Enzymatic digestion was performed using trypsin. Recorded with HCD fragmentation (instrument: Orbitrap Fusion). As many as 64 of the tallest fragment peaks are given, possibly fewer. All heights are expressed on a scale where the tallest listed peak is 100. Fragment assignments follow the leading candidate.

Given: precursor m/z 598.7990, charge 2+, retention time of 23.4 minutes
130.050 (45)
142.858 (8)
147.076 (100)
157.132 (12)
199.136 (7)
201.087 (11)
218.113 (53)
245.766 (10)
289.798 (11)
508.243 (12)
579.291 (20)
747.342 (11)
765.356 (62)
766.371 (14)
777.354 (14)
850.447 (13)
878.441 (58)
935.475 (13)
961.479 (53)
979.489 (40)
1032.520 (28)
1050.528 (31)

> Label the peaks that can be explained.
147.076 y_1+ +Q, 218.113 y_2+ +A, 579.291 b_6+, 765.356 b_8+ +AD, 878.441 b_9+ +I, 979.489 b_10+ +T, 1050.528 b_11+ +A, 130.050 y_1-NH3+, 201.087 y_2-NH3+, 747.342 b_8-H2O+, 961.479 b_10-H2O+, 1032.520 b_11-H2O+, 157.132 a_2+, 850.447 a_9+

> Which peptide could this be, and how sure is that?
AIGEHAADITAQ (prob. 99%)

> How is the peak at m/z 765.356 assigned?
It is b_8+ at m/z 765.356: the first 8 residues (AIGEHAAD), charge 1+.

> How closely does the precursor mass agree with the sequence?
The calculated m/z equals 598.7989; accordingly, the error equals +0.1 ppm.

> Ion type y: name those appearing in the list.
y1 and y2.